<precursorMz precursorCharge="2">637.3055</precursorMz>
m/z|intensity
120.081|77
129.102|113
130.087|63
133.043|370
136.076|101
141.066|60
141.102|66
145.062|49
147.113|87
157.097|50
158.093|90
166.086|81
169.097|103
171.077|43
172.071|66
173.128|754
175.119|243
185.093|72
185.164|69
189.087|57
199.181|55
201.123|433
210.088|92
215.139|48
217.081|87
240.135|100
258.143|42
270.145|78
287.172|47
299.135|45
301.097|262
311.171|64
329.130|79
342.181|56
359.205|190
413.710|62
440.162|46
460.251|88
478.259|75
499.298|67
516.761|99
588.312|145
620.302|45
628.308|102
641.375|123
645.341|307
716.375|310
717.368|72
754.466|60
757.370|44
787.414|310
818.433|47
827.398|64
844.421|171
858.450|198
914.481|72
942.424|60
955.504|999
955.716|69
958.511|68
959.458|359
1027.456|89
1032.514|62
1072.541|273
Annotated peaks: 133.043 (imm. C(cam)); 141.066 (b2-H2O); 158.093 (y1-NH3); 175.119 (y1); 240.135 (int(PAA)); 301.097 (b3-H2O); 311.171 (int(PAAA)); 329.130 (int(C(cam)PA)); 478.259 (y9(2+)); 628.308 (precursor-H2O(2+)); 645.341 (y5); 716.375 (y6); 787.414 (y7); 858.450 (y8); 955.504 (y9)
Possible identities:
1. ASC(cam)PAAAPLMER (99%)
Formula: C52H88N16O17S2
Monoisotopic mass: 1272.5955 Da
Mass error: +0.8 ppm
Matched intensity: 41%
Species: Homo sapiens
Measured neutral mass: 1272.596 Da

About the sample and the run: The sample is from Homo sapiens. The sample: strain: OSU-CLL; material: cells; treatment: alkyne-tagged analog 19; time: 2 h; extract: click-chemistry biotin azide streptavidin pull-down, tryptic digest. The proteins underwent trypsin digestion. Setup: Orbitrap Fusion Lumos, HCD.